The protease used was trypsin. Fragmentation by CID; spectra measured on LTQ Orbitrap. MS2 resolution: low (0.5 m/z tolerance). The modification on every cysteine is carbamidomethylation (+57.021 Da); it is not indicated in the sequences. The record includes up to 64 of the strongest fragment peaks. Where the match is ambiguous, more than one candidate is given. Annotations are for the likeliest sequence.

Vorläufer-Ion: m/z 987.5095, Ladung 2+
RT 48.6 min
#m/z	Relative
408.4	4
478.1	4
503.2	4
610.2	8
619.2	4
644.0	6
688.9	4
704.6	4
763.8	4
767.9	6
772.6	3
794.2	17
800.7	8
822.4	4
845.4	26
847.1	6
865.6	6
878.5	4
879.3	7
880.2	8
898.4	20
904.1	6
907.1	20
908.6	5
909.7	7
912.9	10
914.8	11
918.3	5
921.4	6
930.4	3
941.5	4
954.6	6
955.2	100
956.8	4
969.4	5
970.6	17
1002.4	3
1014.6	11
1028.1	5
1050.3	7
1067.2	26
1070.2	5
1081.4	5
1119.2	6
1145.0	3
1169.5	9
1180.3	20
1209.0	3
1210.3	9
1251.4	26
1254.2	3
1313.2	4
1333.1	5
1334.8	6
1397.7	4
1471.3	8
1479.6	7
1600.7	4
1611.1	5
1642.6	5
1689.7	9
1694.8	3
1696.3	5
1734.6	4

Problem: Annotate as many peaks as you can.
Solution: 503.2: y5 | 904.1: y9 | 1067.2: y10 +Y | 1180.3: y11 +I | 1251.4: y12 +A | 1689.7: y16 | 845.4: y16²⁺ | 930.4: y18²⁺ +GI | 610.2: b7 | 794.2: b9 +IA | 907.1: b10 +I | 1070.2: b11 +Y | 1471.3: b15 | 1642.6: b17 +GN | 1050.3: y10-NH3 | 879.3: a10

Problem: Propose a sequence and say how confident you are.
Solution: GGGIPDLIAIYQDASGNAKN
Match probability: 99%
Competing matches: n/a